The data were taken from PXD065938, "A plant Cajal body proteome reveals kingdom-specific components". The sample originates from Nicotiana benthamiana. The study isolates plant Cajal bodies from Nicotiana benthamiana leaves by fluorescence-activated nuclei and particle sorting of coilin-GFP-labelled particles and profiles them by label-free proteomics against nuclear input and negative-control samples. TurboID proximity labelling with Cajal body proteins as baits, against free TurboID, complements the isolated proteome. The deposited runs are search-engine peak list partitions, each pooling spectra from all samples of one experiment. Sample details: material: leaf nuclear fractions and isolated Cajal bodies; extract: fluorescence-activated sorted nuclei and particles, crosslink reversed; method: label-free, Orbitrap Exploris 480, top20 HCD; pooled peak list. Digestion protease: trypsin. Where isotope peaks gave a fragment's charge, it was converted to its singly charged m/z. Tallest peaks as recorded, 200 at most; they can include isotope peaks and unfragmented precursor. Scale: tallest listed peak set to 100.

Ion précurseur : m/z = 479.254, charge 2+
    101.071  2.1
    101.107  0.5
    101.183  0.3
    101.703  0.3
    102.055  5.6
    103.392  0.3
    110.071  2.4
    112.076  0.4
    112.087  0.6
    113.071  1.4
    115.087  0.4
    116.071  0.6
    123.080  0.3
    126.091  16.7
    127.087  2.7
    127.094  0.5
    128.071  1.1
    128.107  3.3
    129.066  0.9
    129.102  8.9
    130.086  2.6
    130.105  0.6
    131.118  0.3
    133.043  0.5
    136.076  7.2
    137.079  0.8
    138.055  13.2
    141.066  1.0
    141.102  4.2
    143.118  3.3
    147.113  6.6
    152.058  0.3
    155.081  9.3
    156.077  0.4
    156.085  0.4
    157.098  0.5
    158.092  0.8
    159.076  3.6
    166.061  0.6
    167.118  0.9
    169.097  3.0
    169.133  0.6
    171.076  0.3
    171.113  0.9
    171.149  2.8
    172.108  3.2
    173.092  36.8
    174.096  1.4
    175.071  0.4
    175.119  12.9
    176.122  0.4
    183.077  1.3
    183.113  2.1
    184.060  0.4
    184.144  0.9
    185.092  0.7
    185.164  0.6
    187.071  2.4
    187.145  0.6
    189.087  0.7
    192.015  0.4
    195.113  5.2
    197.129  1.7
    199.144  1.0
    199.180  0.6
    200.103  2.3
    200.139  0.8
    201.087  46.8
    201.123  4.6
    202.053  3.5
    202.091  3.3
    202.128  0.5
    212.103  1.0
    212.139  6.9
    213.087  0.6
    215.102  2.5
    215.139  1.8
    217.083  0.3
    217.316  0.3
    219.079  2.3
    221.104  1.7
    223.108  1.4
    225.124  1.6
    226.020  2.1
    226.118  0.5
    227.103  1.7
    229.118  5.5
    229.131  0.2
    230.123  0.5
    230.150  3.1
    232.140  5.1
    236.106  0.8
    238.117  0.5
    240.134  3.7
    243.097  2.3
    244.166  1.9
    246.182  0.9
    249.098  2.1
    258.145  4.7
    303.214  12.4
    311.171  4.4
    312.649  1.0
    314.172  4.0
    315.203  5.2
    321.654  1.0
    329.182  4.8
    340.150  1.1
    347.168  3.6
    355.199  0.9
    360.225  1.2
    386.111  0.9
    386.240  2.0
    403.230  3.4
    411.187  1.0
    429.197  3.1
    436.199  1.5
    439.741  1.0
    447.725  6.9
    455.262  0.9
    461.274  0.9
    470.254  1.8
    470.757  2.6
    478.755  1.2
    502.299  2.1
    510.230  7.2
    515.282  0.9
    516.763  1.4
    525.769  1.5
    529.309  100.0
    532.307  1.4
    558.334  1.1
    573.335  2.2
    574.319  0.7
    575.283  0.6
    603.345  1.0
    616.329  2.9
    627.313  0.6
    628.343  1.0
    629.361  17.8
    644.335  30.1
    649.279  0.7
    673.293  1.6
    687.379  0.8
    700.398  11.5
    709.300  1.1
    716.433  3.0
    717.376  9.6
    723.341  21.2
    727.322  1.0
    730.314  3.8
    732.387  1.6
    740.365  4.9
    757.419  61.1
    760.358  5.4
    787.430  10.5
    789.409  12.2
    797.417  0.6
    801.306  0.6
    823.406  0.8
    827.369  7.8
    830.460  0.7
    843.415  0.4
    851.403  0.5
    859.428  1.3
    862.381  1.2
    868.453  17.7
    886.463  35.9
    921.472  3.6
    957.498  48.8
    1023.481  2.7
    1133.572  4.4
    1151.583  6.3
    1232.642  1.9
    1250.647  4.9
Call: AELDPEKR 99%
Modified residues: none; Molecular formula: C40H68N12O15; Theoretical neutral mass: 956.4927 Da; Explained intensity: 54%; Residues the ladder does not order: P5-E6
Ions assigned:
m/z 101.11: immonium K
m/z 102.06: immonium E
m/z 112.09: immonium R-17
m/z 158.09: y1-17
m/z 173.09: a2
m/z 174.10: a2 M+1
m/z 175.12: y1
m/z 176.12: y1 M+1
m/z 183.08: b2-18
m/z 185.09: int. DP-28
m/z 201.09: b2
m/z 201.12: int. LD-28
m/z 202.09: b2 M+1
m/z 202.13: int. LD-28 M+1
m/z 213.09: int. DP
m/z 227.10: int. PE
m/z 229.12: int. LD
m/z 230.12: int. LD M+1
m/z 230.15: int. EK-28
m/z 240.13: int. EK-18
m/z 258.15: int. EK
m/z 303.21: y2
m/z 314.17: b3
m/z 355.20: int. PEK
m/z 411.19: b4-18
m/z 429.20: b4
m/z 529.31: y4
m/z 627.31: y5-17
m/z 644.34: y5
m/z 757.42: y6
m/z 868.45: y7-18
m/z 886.46: y7
m/z 957.50: precursor